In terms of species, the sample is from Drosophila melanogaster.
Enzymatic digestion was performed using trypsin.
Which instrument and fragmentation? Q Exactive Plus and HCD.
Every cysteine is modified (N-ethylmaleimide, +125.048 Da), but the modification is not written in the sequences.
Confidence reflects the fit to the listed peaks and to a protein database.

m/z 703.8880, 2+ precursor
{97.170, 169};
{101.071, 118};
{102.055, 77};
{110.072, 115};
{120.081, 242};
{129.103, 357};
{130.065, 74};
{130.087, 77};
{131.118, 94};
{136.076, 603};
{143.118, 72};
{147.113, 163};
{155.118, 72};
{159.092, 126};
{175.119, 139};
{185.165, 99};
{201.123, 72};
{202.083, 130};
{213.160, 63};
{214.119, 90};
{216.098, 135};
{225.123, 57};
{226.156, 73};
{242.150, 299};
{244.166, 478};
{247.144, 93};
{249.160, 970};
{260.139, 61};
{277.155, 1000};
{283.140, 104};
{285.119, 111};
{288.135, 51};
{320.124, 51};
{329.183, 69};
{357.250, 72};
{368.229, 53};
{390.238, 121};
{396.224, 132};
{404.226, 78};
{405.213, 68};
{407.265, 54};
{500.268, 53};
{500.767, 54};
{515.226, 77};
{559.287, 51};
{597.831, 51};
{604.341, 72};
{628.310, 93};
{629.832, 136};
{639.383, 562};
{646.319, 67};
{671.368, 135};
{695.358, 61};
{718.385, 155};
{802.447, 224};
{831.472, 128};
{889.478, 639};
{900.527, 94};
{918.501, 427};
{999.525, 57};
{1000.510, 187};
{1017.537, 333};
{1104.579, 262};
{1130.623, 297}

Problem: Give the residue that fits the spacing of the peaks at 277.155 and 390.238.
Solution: Between the peaks lies a gap of 113.083, matching leucine or isoleucine (L/I), for which the residue mass is 113.084.

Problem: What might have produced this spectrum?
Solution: LYLQSYPNALPK (confidence 99%)

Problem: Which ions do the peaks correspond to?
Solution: 147.113 y_1, 244.166 y_2, 357.250 y_3, 639.383 y_6, 802.447 y_7, 889.478 y_8, 1017.537 y_9, 1130.623 y_10, 277.155 b_2, 390.238 b_3, 129.103 y_1-H2O, 130.087 y_1-NH3, 226.156 y_2-H2O, 999.525 y_9-H2O, 1000.510 y_9-NH3, 500.268 y_9-H2O^2, 249.160 a_2, 216.098 QS internal, 242.150 LQ internal, 283.140 PNA internal, 329.183 LQS internal, 396.224 PNAL internal, 405.213 YLQ internal, 101.071 Imm-Q, 136.076 Imm-Y, 500.767 y_9-H2O^2 isotope

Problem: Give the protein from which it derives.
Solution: Phosphoinositide 3-kinase (Pi3K68D, Q9VTN5), residues 1069 to 1080.

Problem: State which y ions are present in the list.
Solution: y1, y2, y3, y6, y7, y8, y9 and y10.

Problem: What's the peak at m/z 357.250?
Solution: At m/z 357.250: y_3, corresponding to the last 3 residues (LPK), charge 1+.

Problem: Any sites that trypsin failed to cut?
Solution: There are none.